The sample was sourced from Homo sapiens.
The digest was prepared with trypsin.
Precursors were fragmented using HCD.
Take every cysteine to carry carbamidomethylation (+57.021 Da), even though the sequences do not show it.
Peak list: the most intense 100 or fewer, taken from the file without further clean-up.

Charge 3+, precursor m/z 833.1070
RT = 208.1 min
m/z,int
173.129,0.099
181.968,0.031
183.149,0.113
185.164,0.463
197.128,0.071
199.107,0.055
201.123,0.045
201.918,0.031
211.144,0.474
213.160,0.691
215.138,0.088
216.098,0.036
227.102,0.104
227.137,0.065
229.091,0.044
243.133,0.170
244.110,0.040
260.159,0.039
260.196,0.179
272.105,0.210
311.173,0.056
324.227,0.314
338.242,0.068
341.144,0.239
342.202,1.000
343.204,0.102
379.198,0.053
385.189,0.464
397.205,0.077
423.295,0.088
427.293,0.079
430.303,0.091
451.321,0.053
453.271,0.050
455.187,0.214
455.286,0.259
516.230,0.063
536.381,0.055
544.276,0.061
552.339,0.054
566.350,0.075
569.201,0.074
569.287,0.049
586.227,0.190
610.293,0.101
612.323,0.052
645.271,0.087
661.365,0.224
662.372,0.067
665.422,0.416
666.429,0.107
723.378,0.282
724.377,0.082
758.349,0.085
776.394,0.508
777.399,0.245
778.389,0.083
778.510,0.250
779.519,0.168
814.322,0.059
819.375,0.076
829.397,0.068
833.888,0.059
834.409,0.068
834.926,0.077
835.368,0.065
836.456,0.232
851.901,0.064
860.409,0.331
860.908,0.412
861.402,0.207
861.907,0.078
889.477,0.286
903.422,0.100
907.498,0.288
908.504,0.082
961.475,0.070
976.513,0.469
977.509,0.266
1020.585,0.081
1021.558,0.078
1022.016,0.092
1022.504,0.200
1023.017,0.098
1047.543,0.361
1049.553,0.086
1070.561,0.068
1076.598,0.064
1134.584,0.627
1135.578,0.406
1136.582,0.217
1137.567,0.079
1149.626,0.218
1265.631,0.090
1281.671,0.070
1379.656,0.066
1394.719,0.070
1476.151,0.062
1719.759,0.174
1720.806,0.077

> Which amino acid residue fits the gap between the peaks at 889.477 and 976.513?
Delta = 87.036; match: serine (S) (residue mass 87.032).

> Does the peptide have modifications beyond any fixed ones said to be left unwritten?
None.

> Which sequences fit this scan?
VLEIPLLPENNMSASIDCAGILK
Estimated confidence: 0.99

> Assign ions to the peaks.
260.20 y2 +LK, 430.30 y4 +GI, 661.37 y6 +CA, 776.39 y7 +D, 889.48 y8 +I, 976.51 y9 +S, 1047.54 y10 +A, 1134.58 y11 +S, 1265.63 y12 +M, 1379.66 y13 +N, 860.41 y16^2+ +PEN, 1022.02 y19^2+ +PLL, 213.16 b2 +VL, 342.20 b3 +E, 455.29 b4 +I, 552.34 b5 +P, 665.42 b6 +L, 778.51 b7 +L, 851.90 y16-17^2+, 185.16 a2, 427.29 a4, 173.13 internal SI-28, 183.15 internal IP-28, 199.11 internal PE-28, 201.12 internal SI, 211.14 internal IP, 215.14 internal LE-28, 227.10 internal PE, 229.09 internal NN, 243.13 internal LE, 324.23 internal IPL, 341.14 internal PEN, 453.27 internal LEIP, 455.19 internal PENN, 586.23 internal PENNM, 343.20 b3 isotope, 662.37 y6 isotope, 666.43 b6 isotope, 777.40 y7 isotope, 779.52 b7 isotope, 860.91 y16^2+ isotope, 861.40 y16^2+ 2nd isotope, 861.91 y16^2+ 3rd isotope, 977.51 y9 isotope, 1135.58 y11 isotope, 1136.58 y11 2nd isotope

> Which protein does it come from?
Nuclear factor of activated T-cells, cytoplasmic 3 (NFATC3, Q12968), residues 520 to 542.

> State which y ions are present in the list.
y2, y4, y6, y7, y8, y9, y10, y11, y12, y13, y16 and y19.